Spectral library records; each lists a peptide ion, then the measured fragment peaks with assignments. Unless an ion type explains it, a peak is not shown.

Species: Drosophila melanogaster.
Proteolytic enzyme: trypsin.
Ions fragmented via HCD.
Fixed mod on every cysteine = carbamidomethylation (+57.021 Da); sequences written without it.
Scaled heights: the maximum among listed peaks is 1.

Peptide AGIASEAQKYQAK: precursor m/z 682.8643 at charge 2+
#1 242.151 : 1.00 "b3"
#2 1052.547 : 0.94 "y9"
#3 1123.583 : 0.71 "y10"
#4 129.103 : 0.63 "y1-H2O"
#5 147.113 : 0.61 "y1"
#6 509.274 : 0.48 "y4"
#7 136.076 : 0.46 "imm(Y)"
#8 836.465 : 0.46 "y7"
#9 218.151 : 0.45 "y2"
#10 965.511 : 0.36 "y8"
#11 562.293 : 0.32 "y10++"
#12 130.087 : 0.27 "y1-NH3"
#13 637.368 : 0.27 "y5"
#14 765.425 : 0.27 "y6"
#15 313.187 : 0.24 "b4"
#16 102.056 : 0.21 "imm(E)"
#17 288.120 : 0.19 "internal-ASE"
#18 101.072 : 0.18 "a2"
#19 201.124 : 0.17 "y2-NH3"
#20 518.256 : 0.16 "y9-NH3++"
Conf.: firm, 99%